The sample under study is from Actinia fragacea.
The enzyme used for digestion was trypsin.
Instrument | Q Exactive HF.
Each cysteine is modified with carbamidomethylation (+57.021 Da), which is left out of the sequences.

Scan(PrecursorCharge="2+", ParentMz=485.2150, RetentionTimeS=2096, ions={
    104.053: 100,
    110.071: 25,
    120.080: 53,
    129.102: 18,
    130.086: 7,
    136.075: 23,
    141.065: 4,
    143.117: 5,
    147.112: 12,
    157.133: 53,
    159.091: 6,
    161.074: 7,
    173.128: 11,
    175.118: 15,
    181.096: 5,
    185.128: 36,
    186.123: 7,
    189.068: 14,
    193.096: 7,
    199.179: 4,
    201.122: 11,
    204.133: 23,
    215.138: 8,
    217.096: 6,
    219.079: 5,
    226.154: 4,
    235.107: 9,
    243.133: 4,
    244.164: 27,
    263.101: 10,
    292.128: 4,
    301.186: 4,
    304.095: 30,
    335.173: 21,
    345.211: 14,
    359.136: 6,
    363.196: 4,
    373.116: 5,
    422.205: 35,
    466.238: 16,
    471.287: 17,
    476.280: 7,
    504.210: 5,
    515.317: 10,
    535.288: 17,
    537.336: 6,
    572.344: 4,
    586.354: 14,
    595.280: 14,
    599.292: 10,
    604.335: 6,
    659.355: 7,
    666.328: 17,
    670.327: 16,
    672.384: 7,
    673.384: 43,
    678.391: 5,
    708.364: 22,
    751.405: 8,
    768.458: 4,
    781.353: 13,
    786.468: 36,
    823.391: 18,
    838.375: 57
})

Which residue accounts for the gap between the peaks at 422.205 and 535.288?
The two peaks differ by 113.083; this matches leucine or isoleucine (L/I), residue mass 113.084.

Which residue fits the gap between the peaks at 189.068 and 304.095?
The gap comes to 115.027. The residue that fits is aspartate (D), residue mass 115.027.

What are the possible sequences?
{"MGDMLSMGK": "99%"}

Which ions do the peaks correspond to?
- immonium M, 104.053
- y8, 838.375
- y4, 422.205
- b3, 304.095
- y2, 204.133
- y3, 335.173
- y1-18, 129.102
- y6, 666.328
- y5, 535.288
- b2, 189.068
- y7, 781.353
- y1, 147.112
- y1-17, 130.086
- a2, 161.074
- y2-18, 186.123